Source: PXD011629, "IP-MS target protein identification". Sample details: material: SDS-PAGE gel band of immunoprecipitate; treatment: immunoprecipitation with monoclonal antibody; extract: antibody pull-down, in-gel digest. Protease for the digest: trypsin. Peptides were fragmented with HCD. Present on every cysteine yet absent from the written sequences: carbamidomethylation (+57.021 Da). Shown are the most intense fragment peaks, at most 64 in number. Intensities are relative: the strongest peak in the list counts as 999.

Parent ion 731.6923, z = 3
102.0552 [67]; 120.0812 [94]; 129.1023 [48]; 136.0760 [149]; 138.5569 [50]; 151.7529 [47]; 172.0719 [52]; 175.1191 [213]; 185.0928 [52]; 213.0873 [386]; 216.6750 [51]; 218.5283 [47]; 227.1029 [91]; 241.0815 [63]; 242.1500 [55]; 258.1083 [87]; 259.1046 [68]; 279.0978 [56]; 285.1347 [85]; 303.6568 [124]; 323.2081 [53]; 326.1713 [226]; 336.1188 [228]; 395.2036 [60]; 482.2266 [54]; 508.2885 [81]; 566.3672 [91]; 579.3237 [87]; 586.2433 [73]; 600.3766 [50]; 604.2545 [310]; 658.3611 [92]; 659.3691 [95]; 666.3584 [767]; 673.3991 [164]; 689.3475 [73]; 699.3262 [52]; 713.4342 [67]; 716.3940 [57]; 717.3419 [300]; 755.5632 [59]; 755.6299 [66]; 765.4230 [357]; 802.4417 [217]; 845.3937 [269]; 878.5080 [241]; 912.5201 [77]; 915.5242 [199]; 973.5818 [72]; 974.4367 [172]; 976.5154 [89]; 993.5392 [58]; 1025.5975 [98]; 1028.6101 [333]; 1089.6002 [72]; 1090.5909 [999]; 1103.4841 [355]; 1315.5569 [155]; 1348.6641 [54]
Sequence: HFSTMLQEEPDLVSAIYGR (prob. 99%)
Theoretical neutral mass: 2192.0572 Da; Explained intensity: 69%; Backbone bonds with an ion: 14 of 18; Measured neutral mass: 2192.055 Da
What each peak is:
102.0552 [67] [E immonium]; 120.0812 [94] [F immonium]; 129.1023 [48] [unknown]; 136.0760 [149] [Y immonium]; 138.5569 [50] [unknown]; 151.7529 [47] [unknown]; 172.0719 [52] [unknown]; 175.1191 [213] [y1]; 185.0928 [52] [int(PD-CO)]; 213.0873 [386] [int(PD)]; 216.6750 [51] [unknown]; 218.5283 [47] [unknown]; 227.1029 [91] [int(EP)]; 241.0815 [63] [unknown]; 242.1500 [55] [int(LQ)]; 258.1083 [87] [int(QE)]; 259.1046 [68] [unknown]; 279.0978 [56] [unknown]; 285.1347 [85] [b2]; 303.6568 [124] [unknown]; 323.2081 [53] [unknown]; 326.1713 [226] [int(PDL)]; 336.1188 [228] [unknown]; 395.2036 [60] [y3]; 482.2266 [54] [unknown]; 508.2885 [81] [y4]; 566.3672 [91] [unknown]; 579.3237 [87] [y5]; 586.2433 [73] [b5-H2O]; 600.3766 [50] [unknown]; 604.2545 [310] [b5]; 658.3611 [92] [unknown]; 659.3691 [95] [unknown]; 666.3584 [767] [y6]; 673.3991 [164] [unknown]; 689.3475 [73] [a6]; 699.3262 [52] [b6-H2O]; 713.4342 [67] [unknown]; 716.3940 [57] [unknown]; 717.3419 [300] [b6]; 755.5632 [59] [unknown]; 755.6299 [66] [unknown]; 765.4230 [357] [y7]; 802.4417 [217] [unknown]; 845.3937 [269] [b7]; 878.5080 [241] [y8]; 912.5201 [77] [unknown]; 915.5242 [199] [unknown]; 973.5818 [72] [unknown]; 974.4367 [172] [b8]; 976.5154 [89] [y9-NH3]; 993.5392 [58] [y9]; 1025.5975 [98] [unknown]; 1028.6101 [333] [unknown]; 1089.6002 [72] [unknown]; 1090.5909 [999] [y10]; 1103.4841 [355] [b9]; 1315.5569 [155] [b11]; 1348.6641 [54] [y12]